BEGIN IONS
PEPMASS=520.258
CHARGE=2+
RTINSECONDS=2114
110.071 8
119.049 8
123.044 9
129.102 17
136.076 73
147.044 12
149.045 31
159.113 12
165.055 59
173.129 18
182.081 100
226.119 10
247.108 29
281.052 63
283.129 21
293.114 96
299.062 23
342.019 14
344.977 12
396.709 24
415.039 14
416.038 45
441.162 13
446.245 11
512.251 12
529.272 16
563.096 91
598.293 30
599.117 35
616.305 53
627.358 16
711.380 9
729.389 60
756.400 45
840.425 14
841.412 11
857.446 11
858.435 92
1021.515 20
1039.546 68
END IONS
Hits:
- NKSAQSLEY - 98%
Formula: C44H70N12O17; Theoretical neutral mass: 1038.4982 Da; Intensity explained: 44%; Backbone bonds with an ion: 4 of 8; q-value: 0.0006; Protein's organism: Homo sapiens
Matched peaks: 182.081 [y1], 293.114 [y2-H2O], 858.435 [b8], 136.076 [imm. Y], 729.389 [b7], 616.305 [b6], 598.293 [b6-H2O], 529.272 [b5], 840.425 [b8-H2O], 512.251 [b5-NH3], 841.412 [b8-NH3], 226.119 [b2-NH3], 711.380 [b7-H2O]

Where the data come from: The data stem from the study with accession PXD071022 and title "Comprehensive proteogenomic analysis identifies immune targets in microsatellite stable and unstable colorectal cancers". Sample species: Homo sapiens. The sample: material: primary tumor tissue (colon); clinical group: colorectal adenocarcinoma; extract: HLA class I peptides (W6/32 immunoprecipitation). The peptides were measured without protease digestion. The experiment used Orbitrap Ascend as its mass spectrometer.